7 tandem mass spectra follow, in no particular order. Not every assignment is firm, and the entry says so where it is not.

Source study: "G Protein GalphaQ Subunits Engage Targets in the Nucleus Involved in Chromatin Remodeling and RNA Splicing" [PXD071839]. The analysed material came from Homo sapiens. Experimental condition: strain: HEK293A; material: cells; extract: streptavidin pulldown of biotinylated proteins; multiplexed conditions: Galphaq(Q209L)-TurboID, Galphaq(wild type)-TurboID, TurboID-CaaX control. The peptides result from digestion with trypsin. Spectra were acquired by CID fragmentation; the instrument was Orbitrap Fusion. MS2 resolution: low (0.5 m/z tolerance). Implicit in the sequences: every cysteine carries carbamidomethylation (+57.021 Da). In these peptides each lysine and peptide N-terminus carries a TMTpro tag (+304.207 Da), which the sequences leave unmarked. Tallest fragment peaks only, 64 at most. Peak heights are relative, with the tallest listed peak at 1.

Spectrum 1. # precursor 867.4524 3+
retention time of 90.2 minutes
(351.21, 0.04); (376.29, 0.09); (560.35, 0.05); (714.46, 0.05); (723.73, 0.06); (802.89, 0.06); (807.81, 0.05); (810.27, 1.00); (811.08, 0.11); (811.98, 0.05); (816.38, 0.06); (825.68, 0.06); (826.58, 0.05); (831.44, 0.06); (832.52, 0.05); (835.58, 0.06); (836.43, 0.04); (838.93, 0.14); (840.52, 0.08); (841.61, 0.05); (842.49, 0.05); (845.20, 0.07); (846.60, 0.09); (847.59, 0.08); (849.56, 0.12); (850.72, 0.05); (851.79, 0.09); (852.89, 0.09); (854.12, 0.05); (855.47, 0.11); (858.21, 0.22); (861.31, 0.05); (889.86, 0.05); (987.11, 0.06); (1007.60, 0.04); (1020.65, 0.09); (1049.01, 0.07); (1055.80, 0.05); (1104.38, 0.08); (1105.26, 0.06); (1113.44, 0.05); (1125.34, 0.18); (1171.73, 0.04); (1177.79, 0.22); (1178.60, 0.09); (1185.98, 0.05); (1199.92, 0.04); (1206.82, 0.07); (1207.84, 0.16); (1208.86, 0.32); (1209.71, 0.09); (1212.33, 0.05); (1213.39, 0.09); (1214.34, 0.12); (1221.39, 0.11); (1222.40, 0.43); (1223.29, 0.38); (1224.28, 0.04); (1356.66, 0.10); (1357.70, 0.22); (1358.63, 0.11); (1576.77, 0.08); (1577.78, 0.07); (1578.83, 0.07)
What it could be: unknown
Precursor neutral mass: 2599.335 Da

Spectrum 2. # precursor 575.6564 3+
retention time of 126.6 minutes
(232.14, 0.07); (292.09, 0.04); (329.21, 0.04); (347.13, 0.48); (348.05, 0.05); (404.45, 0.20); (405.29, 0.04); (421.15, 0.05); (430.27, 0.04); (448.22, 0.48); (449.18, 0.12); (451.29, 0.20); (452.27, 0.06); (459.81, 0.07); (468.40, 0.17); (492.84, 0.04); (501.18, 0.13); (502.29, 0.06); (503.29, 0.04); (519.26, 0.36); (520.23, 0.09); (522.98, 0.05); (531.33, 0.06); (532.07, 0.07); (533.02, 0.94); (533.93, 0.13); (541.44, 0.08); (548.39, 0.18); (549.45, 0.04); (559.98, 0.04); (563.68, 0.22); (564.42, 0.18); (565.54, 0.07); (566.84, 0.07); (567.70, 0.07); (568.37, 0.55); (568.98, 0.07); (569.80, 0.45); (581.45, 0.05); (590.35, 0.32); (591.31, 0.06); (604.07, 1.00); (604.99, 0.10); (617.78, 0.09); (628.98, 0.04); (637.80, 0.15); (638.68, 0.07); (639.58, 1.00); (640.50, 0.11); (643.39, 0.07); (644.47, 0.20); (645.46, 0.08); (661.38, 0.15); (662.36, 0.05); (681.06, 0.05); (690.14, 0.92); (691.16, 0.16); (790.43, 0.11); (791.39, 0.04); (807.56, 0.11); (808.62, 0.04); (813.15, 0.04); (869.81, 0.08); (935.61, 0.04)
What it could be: unidentified
Precursor neutral mass: 1723.947 Da

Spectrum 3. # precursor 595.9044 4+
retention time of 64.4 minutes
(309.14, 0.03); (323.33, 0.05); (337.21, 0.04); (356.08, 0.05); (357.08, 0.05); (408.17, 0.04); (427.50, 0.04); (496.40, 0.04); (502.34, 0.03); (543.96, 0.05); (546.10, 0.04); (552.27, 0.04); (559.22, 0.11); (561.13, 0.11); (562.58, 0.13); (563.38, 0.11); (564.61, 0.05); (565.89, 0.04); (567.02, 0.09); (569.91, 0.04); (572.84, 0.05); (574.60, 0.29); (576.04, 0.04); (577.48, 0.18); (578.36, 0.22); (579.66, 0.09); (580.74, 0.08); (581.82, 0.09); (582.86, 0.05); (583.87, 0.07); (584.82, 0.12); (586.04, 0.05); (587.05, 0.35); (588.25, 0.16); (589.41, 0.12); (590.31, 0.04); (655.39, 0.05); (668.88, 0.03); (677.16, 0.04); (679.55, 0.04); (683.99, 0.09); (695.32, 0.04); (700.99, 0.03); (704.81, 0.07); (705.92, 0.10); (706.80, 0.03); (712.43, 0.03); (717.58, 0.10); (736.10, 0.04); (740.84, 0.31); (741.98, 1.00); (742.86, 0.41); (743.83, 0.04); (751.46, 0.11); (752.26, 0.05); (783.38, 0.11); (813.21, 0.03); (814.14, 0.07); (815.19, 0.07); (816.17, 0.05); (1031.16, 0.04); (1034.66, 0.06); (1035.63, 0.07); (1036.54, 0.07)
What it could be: unassigned
Precursor neutral mass: 2379.588 Da

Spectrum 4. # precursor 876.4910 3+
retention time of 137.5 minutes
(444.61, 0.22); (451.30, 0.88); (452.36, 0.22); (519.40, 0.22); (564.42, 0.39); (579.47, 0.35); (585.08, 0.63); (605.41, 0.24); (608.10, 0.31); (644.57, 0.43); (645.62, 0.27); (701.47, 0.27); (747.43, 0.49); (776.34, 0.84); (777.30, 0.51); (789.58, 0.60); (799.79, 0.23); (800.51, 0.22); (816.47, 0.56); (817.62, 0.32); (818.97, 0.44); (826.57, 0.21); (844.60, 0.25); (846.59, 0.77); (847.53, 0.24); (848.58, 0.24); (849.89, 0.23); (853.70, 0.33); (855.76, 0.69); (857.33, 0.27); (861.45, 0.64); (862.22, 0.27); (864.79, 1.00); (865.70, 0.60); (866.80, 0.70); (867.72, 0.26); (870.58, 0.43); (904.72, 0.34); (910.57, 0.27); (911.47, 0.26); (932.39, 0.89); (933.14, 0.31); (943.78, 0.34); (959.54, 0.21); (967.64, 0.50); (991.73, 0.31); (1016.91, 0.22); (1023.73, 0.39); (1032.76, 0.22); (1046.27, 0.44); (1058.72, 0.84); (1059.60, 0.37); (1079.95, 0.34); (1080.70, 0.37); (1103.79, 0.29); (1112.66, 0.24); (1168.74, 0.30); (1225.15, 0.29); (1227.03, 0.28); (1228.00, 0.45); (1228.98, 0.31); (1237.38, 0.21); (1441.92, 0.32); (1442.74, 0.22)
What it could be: {"VENLQAVQTDFSSDPLQK": "fairly high, 90%"}
Formula: C103[13C]14H189N25[15N]4O38; Calculated mass: 2626.4099 Da; Precursor mass error: +15.7 ppm; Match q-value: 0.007; Species: Homo sapiens; Precursor neutral mass: 2626.451 Da; Residues the ladder does not order: E2-A6, D10-S12, P15-L16
Annotated peaks: 451.30 -> y1 +K | 579.47 -> y2 +Q | 789.58 -> y4 +PL | 904.72 -> y5 +D | 991.73 -> y6 +S | 1441.92 -> y10 | 1112.66 -> y17++ | 959.54 -> b6 | 1058.72 -> b7 +V | 644.57 -> b9++ +QT | 818.97 -> b12++ +DFS | 1103.79 -> y17-H2O++ | 1168.74 -> b8-H2O | 853.70 -> b13-H2O++ | 452.36 -> y1 13C | 1059.60 -> b7 13C | 1442.74 -> y10 13C

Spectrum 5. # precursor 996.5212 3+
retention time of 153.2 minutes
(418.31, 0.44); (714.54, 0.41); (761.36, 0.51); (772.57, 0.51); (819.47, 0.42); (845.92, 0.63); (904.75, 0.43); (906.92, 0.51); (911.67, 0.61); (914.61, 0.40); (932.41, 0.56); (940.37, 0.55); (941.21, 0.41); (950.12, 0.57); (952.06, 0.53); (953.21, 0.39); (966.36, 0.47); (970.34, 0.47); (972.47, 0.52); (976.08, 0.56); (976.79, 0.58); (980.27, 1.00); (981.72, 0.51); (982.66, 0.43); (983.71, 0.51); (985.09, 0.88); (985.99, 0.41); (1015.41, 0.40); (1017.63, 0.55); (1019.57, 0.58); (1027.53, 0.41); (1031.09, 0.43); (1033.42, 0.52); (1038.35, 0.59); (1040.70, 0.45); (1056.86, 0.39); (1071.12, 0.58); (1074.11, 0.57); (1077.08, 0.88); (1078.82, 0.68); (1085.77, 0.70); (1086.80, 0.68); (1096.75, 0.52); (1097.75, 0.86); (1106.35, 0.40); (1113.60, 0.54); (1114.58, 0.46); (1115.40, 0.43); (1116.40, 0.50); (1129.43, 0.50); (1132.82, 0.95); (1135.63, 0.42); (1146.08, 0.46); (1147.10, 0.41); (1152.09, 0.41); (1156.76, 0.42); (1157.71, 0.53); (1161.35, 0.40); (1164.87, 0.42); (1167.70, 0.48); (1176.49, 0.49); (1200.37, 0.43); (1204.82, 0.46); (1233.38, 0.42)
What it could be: {"LPAQPSWYVQSFLFSLCQEINR": "medium, 65%"}
Precursor neutral mass: 2986.542 Da
Annotated peaks: 819.47 -> y6 | 932.41 -> y7 +L | 1019.57 -> y8 +S | 418.31 -> b1 +L | 911.67 -> b13++ | 985.09 -> b14++ +F

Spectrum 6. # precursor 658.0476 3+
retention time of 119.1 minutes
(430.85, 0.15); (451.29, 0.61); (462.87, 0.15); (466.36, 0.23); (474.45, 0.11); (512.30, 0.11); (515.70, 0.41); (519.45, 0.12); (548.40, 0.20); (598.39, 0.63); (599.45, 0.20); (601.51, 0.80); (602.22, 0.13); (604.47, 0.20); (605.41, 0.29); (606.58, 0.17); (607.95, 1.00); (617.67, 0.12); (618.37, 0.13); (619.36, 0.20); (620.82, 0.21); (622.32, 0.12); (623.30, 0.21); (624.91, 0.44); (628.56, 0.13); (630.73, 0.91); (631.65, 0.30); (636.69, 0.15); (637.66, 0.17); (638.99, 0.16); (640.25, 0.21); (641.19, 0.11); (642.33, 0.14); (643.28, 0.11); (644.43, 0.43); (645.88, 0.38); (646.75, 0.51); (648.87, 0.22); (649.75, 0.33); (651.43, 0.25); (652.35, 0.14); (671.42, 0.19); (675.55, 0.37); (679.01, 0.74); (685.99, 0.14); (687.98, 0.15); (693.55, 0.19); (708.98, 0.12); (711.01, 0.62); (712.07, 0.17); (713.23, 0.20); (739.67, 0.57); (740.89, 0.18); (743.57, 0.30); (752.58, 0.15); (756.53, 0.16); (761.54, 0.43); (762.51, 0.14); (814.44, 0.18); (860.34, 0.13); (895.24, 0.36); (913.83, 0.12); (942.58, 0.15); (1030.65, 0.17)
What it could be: {"LSQNIAVQTDFK": "fairly high, 90%"}
Formula: C76[13C]14H148N18[15N]4O26; Calculated mass: 1971.1286 Da; Precursor mass error: -3.9 ppm; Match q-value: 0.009; Species: Homo sapiens; Precursor neutral mass: 1971.121 Da; Residues the ladder does not order: L1-A6
Annotated peaks: 451.29 -> y1 +K | 598.39 -> y2 +F | 713.23 -> y3 +D | 814.44 -> y4 +T | 942.58 -> y5 +Q | 466.36 -> b6++ | 1030.65 -> b7 +V | 515.70 -> b7++ | 630.73 -> b9++ +QT | 687.98 -> b10++ +D | 761.54 -> b11++ +F | 679.01 -> b10-H2O++ | 605.41 -> a3 | 599.45 -> y2 13C

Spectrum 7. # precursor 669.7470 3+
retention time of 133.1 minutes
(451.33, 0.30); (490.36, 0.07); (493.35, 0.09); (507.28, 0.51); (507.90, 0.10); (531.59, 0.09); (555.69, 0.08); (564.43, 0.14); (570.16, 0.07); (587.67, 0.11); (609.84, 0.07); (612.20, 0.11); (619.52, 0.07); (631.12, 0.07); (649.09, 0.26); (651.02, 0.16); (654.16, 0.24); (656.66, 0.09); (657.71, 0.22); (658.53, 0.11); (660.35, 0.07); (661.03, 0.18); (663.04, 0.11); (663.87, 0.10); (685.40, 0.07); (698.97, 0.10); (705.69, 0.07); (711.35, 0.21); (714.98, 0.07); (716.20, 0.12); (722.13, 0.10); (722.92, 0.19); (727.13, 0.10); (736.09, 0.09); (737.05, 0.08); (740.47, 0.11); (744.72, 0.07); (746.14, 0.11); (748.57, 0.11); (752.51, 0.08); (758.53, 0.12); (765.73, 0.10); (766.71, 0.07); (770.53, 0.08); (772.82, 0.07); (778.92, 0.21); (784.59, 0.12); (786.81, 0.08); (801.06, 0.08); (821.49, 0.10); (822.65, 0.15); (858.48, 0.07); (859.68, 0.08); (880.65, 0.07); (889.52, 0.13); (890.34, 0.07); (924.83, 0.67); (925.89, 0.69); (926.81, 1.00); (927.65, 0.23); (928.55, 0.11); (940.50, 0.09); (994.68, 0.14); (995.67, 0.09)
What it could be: {"FKEPWFLK": "medium, 65%"}
Precursor neutral mass: 2006.219 Da
Annotated peaks: 451.33 -> y1 +K | 564.43 -> y2 +L | 711.35 -> y3 +F | 994.68 -> y5 +PW | 507.28 -> b3++ +FKE | 649.09 -> b5++ +PW | 778.92 -> b7++ or y7++